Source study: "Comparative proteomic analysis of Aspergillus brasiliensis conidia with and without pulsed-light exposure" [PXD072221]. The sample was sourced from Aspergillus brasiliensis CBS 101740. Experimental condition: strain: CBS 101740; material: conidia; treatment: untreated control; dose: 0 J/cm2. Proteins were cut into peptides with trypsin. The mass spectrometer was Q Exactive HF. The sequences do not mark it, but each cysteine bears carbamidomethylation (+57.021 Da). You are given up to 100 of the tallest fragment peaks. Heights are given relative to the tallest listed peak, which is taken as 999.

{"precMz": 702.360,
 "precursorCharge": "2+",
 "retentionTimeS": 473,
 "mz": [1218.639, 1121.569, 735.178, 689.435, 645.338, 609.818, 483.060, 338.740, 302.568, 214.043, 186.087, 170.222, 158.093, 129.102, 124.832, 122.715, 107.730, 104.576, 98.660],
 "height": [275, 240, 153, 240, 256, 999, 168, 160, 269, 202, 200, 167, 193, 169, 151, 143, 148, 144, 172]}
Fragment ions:
689.435	y6
1121.569	y10
1218.639	y11 +P
609.818	y11++
645.338	y12++ +A
186.087	b2 +NA
158.093	a2
Peptide: NAPTSDEKTTALR
Chance of being right: 90%
PTMs: none
Formula: C57H98N18O23
Monoisotopic mass: 1402.7052 Da
Explained intensity: 54%
Bonds covered: 4 of 12
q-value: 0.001
Source protein: Aminopeptidase (ASPBRDRAFT_55767, A0A1L9UHS6)
Residues: 732-744
Species: Aspergillus brasiliensis
Neutral mass: 1402.705 Da
Stretches of unproven order: T4-E7, K8-R13